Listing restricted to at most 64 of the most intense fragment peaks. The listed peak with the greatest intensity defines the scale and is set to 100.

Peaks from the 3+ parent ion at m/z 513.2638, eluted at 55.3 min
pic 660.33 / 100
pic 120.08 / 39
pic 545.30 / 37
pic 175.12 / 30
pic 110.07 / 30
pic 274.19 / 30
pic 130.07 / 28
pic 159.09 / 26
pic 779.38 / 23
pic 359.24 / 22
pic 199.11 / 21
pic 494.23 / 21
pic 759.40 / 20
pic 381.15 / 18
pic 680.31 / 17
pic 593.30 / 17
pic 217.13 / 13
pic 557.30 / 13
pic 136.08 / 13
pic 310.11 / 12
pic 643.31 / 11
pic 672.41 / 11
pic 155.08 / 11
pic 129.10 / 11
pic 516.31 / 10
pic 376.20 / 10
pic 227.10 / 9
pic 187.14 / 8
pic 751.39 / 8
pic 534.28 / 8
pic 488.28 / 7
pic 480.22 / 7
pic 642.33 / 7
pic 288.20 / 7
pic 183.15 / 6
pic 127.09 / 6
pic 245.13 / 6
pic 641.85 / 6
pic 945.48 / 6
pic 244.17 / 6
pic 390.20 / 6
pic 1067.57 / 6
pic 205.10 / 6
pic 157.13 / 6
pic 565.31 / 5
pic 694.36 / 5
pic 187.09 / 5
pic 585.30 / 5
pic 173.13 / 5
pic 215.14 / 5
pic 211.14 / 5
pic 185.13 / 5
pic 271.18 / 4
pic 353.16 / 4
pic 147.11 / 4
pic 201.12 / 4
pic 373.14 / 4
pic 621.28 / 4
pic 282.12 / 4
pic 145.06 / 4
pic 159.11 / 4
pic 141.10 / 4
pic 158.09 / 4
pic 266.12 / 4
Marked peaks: 175.12 is y1, 288.20 is y2, 359.24 is y3, 488.28 is y4, 545.30 is y5, 660.33 is y6, 759.40 is y7, 945.48 is y8, 565.31 is y10^2, 205.10 is b4^2, 480.22 is b5, 593.30 is b6, 779.38 is b7, 390.20 is b7^2, 158.09 is y1-NH3, 271.18 is y2-NH3, 643.31 is y6-NH3, 751.39 is a7, 157.13 is int AL-CO, 185.13 is int AL, 266.12 is int GHA, 310.11 is int DGH, 381.15 is int DGHA, 110.07 is H immonium, 159.09 is W immonium
Candidate sequences:
1) VDGHALWVN[+0.9840]GEALR	confident
Elemental formula: C68H104N20O21 | Precursor error: +0.7 ppm | Bonds covered: 10 of 13 | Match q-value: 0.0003 | Protein match: Lipoprotein (MXAN_0659, Q1DEJ6) | Position in protein: 210-223 | Taxon: Myxococcus xanthus | Measured neutral mass: 1536.770 Da | Order taken from the database: V1-H4

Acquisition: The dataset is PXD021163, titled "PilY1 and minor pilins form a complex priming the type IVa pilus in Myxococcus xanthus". Source species: Myxococcus xanthus DK 1622. The sample: strain: DK1622 derivative. Digestion enzyme: trypsin. These spectra were measured on Q Exactive.